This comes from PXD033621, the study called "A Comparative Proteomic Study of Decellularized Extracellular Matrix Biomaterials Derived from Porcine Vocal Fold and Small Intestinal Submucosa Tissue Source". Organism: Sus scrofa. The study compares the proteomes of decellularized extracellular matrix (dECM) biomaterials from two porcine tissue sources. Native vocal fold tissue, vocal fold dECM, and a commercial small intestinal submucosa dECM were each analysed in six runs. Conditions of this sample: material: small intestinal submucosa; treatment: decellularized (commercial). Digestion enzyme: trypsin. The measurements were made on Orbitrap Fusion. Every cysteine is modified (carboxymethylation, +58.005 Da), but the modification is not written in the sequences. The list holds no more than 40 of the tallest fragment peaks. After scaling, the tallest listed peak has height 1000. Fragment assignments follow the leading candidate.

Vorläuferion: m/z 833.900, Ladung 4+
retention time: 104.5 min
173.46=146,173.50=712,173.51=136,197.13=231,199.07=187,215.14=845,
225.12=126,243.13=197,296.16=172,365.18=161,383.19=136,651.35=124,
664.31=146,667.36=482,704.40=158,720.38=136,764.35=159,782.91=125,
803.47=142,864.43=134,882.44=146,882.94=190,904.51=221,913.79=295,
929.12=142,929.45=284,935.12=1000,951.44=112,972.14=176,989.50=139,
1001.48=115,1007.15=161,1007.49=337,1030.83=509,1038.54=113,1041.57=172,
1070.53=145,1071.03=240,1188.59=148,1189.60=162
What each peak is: 704.40 [y6], 803.47 [y7], 904.51 [y8], 1041.57 [y9], 1188.59 [y10], 651.35 [y11^2], 882.44 [y15^2], 1070.53 [y18^2], 864.43 [y22^3], 935.12 [y24^3], 1007.15 [y26^3], 1030.83 [y27^3], 243.13 [b2], 1038.54 [y18-CH4SO^2], 225.12 [b2-H2O], 296.16 [b3-H2O], 383.19 [b4-H2O], 215.14 [a2], 664.31 [int(PDNTHV)], 882.94 [y15^2+i], 1007.49 [y26^3+i], 1071.03 [y18^2+i], 1189.60 [y10+i]
Suggested sequence: EIASEPDNTHVYNVAEFDLM[Oxidation]HTVVESLTR
Certainty: 90%
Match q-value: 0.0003; Neutral mass: 3331.571 Da; Stretches of unproven order: E1-I2, S4-E5, P6-D7, N8-V11, Y12-V14, A15-D18, V24-R29